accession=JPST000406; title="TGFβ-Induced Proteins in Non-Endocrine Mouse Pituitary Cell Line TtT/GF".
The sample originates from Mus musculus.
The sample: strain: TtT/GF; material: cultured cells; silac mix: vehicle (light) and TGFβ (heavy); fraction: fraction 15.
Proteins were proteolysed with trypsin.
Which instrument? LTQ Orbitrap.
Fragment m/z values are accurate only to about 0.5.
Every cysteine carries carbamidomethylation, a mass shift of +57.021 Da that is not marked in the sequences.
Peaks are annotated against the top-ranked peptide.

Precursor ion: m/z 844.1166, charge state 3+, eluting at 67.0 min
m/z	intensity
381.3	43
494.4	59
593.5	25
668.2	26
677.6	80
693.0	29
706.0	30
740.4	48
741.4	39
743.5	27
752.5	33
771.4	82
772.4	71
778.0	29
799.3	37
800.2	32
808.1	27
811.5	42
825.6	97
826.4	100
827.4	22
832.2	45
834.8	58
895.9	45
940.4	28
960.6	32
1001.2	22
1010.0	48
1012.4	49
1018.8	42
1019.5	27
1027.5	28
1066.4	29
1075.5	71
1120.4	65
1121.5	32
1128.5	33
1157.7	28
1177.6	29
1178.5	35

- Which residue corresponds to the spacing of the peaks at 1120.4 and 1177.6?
  Here the gap is 57.2, a match for glycine (G) with its residue mass of 57.0.

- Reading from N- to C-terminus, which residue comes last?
  It is arginine (R).

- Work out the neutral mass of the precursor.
  The expression (m/z − 1.00728) × 3 evaluates to 2529.328 Da.

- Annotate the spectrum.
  {"y3": 381.3, "y4": 494.4, "y5": 593.5, "y6": 740.4, "y7": 811.5, "y8": 940.4, "y9": 1027.5, "y10": 1128.5, "y12^2": 677.6, "y13^2": 706.0, "y16^2": 834.8, "y20^2": 1012.4, "b12": 1120.4, "b13": 1177.6, "b16^2": 752.5, "b19^2": 895.9, "b21^2": 1018.8, "b22^2": 1075.5, "b15-H2O^2": 693.0, "b16-H2O^2": 743.5, "b12 isotope": 1121.5}

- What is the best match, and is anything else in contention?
  AHLQGPTGTSVAGPQTSEAFVITVR(+6.02), probability 0.99

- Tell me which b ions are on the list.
  b12, b13, b16, b19, b21 and b22.